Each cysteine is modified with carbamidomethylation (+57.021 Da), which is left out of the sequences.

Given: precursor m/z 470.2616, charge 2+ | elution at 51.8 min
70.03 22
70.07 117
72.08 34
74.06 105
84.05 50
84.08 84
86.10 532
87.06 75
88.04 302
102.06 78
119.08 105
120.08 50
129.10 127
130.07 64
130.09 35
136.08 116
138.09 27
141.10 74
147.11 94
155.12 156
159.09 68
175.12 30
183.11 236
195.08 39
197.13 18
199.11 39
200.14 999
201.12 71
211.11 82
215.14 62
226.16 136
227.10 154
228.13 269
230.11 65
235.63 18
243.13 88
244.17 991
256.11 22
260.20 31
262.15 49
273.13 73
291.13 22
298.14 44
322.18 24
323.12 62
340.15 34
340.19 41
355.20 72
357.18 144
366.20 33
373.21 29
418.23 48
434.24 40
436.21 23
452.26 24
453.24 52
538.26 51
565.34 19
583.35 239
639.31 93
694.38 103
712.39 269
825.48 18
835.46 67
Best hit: NLELPEPK, very strong
Formula: C42H70N10O14 | Bonds covered: 7 of 7 | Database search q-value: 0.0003 | Protein: Pyruvate:ferredoxin (Flavodoxin) oxidoreductase (nifJ, D8DWJ0) | Residues: 382-389 | Precursor neutral mass: 938.509 Da | Order not fixed by the main ion series: none
Fragment ions:
147.11 y1
244.17 y2
373.21 y3
235.63 y4++
583.35 y5
712.39 y6
825.48 y7
228.13 b2
357.18 b3
129.10 y1-H2O
130.09 y1-NH3
226.16 y2-H2O
355.20 y3-H2O
565.34 y5-H2O
694.38 y6-H2O
211.11 b2-NH3
340.15 b3-NH3
453.24 b4-NH3
87.06 a1
200.14 a2
199.11 internal PE-CO
215.14 internal LE-CO
227.10 internal PE
243.13 internal LE
322.18 internal ELP-H2O
340.19 internal ELP
70.07 imm(P)
84.05 imm(E-H2O)
84.08 imm(K-NH3)
86.10 imm(L/I)
102.06 imm(E)

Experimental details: Sample from Segatella baroniae B14. The sample: strain: B14; material: cells; medium: M2-B. Protease used: trypsin. Mass spectrometer: Q Exactive HF. Fragmentation method: HCD.